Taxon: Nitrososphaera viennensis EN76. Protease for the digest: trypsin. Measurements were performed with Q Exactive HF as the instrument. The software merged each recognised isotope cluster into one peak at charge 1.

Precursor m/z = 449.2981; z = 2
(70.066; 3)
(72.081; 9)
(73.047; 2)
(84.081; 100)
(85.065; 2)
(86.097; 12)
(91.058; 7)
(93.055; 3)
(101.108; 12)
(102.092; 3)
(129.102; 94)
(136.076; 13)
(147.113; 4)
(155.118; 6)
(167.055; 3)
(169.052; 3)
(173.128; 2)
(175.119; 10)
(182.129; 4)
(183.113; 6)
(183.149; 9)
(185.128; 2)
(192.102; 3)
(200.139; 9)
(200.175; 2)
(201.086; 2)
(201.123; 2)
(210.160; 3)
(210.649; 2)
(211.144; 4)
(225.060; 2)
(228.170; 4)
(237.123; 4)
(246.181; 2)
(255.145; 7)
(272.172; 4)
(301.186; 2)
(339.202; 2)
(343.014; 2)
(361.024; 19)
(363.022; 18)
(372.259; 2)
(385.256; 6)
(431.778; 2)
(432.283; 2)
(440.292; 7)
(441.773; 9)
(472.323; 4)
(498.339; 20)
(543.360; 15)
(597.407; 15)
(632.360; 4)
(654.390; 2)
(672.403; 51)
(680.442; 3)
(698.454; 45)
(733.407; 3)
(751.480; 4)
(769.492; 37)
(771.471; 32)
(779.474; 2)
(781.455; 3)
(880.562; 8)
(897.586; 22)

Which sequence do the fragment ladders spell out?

Precursor record: m/z 449.2981 | charge 2+ | neutral mass 896.582 Da.

y ions: C-terminus first, starting mass water plus a proton (19.018):
y1 175.119: +156.101 = R
y2 272.172: +97.053 = P
y3 385.256: +113.084 = L/I
y4 498.339: +113.083 = L/I
y5 597.407: +99.068 = V
y6 698.454: +101.047 = T
y7 769.492: +71.038 = A
Interval from the last y ion to the full peptide (MH+): 128.10 = K

b ladder, read from the N-terminal end, beginning with a proton (1.007):
b2 200.139: +199.132 = tentatively A + K, order unknown
b3 301.186: +101.047 = T

Match: KATVILPR, calculated mass 896.581 Da. The masses do not tell L from I, so that choice is not read from the ladders.

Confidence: secure
Marked peaks:
175.119 y1+
272.172 y2+
385.256 y3+
498.339 y4+
597.407 y5+
698.454 y6+
769.492 y7+
200.139 b2+
301.186 b3+
255.145 y2-NH3+
680.442 y6-H2O+
751.480 y7-H2O+
182.129 b2-H2O+
183.113 b2-NH3+
101.108 a1+
440.292 prec-H2O++
897.586 prec+
70.066 Imm-P
72.081 Imm-V
84.081 Imm-K-NH3
86.097 Imm-L/I